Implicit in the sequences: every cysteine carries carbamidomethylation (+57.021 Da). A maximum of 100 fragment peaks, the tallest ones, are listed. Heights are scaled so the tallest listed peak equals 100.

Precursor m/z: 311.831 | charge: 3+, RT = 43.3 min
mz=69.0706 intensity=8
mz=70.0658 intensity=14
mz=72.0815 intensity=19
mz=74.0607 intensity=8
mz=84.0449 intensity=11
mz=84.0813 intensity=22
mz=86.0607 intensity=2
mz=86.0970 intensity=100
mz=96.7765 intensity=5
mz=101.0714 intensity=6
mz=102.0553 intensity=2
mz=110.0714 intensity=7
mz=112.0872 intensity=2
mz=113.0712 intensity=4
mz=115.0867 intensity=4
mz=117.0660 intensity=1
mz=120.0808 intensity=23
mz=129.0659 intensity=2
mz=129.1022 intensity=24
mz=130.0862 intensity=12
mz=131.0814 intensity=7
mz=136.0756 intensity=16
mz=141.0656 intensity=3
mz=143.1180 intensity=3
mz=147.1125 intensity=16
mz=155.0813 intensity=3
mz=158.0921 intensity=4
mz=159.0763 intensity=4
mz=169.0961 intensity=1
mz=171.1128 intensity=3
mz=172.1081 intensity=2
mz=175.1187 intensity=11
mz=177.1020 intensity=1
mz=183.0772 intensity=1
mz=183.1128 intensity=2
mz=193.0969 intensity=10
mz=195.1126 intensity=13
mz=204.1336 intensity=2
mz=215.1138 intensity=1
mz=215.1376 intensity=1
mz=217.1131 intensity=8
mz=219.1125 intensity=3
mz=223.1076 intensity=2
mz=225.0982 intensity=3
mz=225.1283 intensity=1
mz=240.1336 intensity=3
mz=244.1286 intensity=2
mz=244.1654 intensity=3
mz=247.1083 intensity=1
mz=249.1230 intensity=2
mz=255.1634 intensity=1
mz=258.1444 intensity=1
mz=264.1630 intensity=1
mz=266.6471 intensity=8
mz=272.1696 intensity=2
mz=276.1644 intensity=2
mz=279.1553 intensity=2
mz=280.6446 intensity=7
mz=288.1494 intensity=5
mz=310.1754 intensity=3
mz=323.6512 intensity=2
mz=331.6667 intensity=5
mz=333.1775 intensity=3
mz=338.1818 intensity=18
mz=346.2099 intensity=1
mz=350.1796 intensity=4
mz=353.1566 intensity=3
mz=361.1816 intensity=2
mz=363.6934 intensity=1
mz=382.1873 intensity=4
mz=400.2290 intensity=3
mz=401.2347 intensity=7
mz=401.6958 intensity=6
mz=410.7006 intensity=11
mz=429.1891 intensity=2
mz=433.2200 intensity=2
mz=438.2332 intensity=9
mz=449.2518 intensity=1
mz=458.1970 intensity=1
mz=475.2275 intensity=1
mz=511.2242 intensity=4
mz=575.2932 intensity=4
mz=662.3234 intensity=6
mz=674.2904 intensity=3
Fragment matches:
147.1125	y(1)+ +K
74.0607	y(1)++
310.1754	y(2)+ +Y
438.2332	y(4)+ +GA
575.2932	y(5)+ +H
288.1494	y(5)++
662.3234	y(6)+ +S
331.6667	y(6)++
382.1873	y(7)++ +T
410.7006	y(8)++ +G
171.1128	b(2)+ +IG
129.1022	y(1)-H2O+
130.0862	y(1)-NH3+
401.6958	y(8)-H2O++
143.1180	a(2)+
244.1654	a(3)+
101.0714	int(GA-CO)
129.0659	int(GA)
131.0814	int(GT-CO)
141.0656	int(GT-H2O)
159.0763	int(GT)
225.0982	int(SH)
353.1566	int(SHGA)
429.1891	int(HGAY)
84.0813	Imm-K-NH3
86.0970	Imm-L/I
110.0714	Imm-H
136.0756	Imm-Y
Proposed peptides: {"IGTSHGAYK": "high, 99%"}
Mods: none | Molecular formula: C41H64N12O13 | Calculated mass: 932.4716 Da | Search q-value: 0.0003 | Cleavage: one end was not made by the enzyme

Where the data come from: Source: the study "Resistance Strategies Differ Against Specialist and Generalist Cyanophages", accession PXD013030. Digested with trypsin. Run on Q Exactive, fragmented with HCD.